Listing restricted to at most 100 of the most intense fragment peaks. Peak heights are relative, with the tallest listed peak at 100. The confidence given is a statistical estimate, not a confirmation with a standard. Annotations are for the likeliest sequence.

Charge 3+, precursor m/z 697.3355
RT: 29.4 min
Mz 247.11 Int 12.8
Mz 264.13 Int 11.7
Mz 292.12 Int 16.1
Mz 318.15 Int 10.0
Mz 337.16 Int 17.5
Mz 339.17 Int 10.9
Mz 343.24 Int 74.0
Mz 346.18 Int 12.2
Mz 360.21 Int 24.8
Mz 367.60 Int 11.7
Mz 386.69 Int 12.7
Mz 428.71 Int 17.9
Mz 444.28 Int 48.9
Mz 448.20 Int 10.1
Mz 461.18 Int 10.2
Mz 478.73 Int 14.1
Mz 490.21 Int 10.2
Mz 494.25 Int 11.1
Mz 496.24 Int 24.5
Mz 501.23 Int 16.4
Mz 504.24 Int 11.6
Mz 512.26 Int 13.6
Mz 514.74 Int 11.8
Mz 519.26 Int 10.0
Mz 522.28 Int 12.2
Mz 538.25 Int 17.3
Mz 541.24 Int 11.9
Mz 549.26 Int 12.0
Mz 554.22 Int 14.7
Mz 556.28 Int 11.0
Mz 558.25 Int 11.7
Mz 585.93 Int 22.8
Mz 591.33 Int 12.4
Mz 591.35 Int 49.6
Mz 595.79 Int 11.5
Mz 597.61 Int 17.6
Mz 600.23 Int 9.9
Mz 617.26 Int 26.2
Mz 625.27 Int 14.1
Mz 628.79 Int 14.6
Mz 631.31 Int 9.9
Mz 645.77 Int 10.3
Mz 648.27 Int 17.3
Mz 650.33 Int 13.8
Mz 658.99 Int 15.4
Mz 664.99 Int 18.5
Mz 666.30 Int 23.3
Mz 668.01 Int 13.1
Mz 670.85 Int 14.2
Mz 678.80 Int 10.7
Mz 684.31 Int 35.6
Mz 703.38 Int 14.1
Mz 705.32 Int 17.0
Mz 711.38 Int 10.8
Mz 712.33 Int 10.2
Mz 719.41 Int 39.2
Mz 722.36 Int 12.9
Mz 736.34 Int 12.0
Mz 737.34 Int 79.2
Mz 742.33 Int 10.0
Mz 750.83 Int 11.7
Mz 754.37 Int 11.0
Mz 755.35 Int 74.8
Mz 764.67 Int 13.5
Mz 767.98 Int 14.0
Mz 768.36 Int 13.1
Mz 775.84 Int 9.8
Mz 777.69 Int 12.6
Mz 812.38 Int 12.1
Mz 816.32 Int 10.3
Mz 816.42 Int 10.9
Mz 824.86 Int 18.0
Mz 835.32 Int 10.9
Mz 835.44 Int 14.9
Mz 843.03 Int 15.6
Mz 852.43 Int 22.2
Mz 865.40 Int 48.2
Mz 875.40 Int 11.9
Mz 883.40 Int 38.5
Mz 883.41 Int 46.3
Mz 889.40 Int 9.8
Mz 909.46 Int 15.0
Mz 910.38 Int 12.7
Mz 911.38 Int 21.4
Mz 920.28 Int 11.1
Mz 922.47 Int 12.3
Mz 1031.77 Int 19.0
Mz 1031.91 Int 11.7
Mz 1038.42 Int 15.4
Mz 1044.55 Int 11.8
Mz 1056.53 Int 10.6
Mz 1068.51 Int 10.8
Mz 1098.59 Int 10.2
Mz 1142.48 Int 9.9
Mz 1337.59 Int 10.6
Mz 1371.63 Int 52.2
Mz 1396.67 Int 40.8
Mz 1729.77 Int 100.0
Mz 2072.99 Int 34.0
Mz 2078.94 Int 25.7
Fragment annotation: [(343.24, "y3 +PVK"), (444.28, "y4 +T"), (591.35, "y5 +F"), (719.41, "y6 +Q"), (360.21, "y6^2+"), (1044.55, "y9 +N[-17.0265]LD"), (684.31, "b7"), (755.35, "b8 +A"), (883.40, "b9 +Q"), (628.79, "b12^2+ +YN[-17.0265]L"), (1371.63, "b13 +D"), (816.42, "y7-H2O"), (595.79, "y10-NH3^2+"), (448.20, "b5-H2O"), (666.30, "b7-H2O"), (737.34, "b8-H2O"), (865.40, "b9-H2O"), (514.74, "b10-H2O^2+"), (1729.77, "b16-H2O"), (346.18, "FTP internal")]
Putative IDs: {"EGAAHAFAQYN[-17.0265]LDQFTPVK": "70%"}
Neutral mass: 2088.985 Da

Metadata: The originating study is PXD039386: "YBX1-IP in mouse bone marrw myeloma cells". The sample was sourced from Mus musculus. Experimental condition: material: bone marrow myeloma cells; treatment: immunoprecipitation with anti-YBX1 antibody; extract: YBX1 immunoprecipitate, in-gel trypsin digest. Cleaved with trypsin. Spectra were recorded on Q Exactive HF using CID fragmentation.